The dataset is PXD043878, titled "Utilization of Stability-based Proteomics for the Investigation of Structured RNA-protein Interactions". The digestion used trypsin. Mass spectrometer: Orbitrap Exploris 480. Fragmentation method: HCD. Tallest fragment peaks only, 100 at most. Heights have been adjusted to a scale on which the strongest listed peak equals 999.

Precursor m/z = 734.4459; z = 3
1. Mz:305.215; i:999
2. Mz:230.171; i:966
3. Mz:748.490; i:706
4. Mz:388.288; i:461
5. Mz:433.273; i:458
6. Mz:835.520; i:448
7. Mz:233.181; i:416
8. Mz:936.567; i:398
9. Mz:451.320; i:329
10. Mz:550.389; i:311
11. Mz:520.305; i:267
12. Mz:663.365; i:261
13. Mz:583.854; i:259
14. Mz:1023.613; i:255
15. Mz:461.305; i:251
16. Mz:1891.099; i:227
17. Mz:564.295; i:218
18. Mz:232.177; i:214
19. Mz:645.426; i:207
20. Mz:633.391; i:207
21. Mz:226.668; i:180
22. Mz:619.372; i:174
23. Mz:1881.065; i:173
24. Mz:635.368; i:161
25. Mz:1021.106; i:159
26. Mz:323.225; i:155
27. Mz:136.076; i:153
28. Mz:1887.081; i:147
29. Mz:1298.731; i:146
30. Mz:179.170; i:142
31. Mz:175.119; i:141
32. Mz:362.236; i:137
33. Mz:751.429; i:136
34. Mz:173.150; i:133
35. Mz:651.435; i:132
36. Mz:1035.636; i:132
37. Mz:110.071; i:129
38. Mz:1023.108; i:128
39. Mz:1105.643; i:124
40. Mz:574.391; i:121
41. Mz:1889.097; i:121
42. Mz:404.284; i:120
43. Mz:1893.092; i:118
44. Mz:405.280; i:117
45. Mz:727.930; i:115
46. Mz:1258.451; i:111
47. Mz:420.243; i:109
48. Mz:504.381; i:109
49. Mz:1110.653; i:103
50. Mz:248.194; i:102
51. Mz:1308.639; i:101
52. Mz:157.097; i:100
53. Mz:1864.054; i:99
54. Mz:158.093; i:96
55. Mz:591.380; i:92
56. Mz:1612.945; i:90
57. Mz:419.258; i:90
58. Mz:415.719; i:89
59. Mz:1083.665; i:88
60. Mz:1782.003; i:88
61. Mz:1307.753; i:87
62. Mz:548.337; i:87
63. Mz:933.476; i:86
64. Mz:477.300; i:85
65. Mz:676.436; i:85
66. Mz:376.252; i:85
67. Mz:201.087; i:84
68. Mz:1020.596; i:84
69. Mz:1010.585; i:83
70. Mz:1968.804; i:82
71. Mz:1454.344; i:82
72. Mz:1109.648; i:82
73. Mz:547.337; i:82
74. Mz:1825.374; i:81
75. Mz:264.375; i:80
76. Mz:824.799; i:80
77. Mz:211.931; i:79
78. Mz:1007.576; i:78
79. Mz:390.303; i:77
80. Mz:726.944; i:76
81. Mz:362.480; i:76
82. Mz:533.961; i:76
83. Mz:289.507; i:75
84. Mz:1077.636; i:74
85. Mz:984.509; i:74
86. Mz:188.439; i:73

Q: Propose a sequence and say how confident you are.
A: (+304.21)-QSVDK(+304.21)VTSPTK(+304.21)V
Chance of being right: 0.99

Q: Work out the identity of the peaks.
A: 550.389 y2, 651.435 y3, 748.490 y4, 835.520 y5, 936.567 y6, 1035.636 y7, 433.273 b1, 520.305 b2, 619.372 b3, 583.854 b5++, 633.391 b6++, 405.280 a1, 591.380 a3, 305.215 whole tag